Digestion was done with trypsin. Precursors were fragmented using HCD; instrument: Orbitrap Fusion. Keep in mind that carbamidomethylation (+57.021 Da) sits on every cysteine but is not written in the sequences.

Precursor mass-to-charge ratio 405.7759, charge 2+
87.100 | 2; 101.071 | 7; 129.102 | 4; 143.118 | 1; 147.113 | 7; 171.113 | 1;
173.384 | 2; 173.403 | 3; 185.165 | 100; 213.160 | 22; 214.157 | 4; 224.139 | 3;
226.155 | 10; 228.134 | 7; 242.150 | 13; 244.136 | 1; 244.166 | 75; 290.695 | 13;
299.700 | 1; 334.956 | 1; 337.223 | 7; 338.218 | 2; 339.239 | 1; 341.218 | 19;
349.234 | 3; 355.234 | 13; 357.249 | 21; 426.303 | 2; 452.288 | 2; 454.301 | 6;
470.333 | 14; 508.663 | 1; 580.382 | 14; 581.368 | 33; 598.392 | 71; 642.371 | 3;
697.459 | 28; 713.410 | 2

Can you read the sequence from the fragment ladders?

The neutral mass is 809.537 Da for the 2+ precursor at m/z 405.7759.

y series (read from the C-terminus; start 19.018, water plus a proton):
y1 147.113: +128.095 = K
y2 244.166: +97.053 = P
y3 357.249: +113.083 = L/I
y4 470.333: +113.084 = L/I
y5 598.392: +128.059 = Q
y6 697.459: +99.067 = V
Gap from the last y ion to MH+: 113.09 = L/I

b series, read from the N-terminus, beginning at a proton (1.007):
b2 213.160: +212.153 = a mass that would fit L/I + V
b3 341.218: +128.058 = Q
b4 454.301: +113.083 = L/I
Subtracting water and the last b ion from MH+: 338.23 = a stretch of undetermined residues

Sequence matched: LVQILPK (theoretical mass 809.537 Da). The ladders do not distinguish L from I.

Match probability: 99%
Peaks accounted for: 101.07 -> imm. Q; 129.10 -> y1-H2O; 147.11 -> y1; 185.17 -> a2; 213.16 -> b2; 214.16 -> internal QI-CO; 226.16 -> y2-H2O; 228.13 -> internal VQ; 242.15 -> internal QI; 244.17 -> y2; 299.70 -> y5(2+); 339.24 -> y3-H2O; 341.22 -> b3; 349.23 -> y6(2+); 355.23 -> internal QIL; 357.25 -> y3; 452.29 -> internal QILP; 454.30 -> b4; 470.33 -> y4; 581.37 -> y5-NH3; 598.39 -> y5; 697.46 -> y6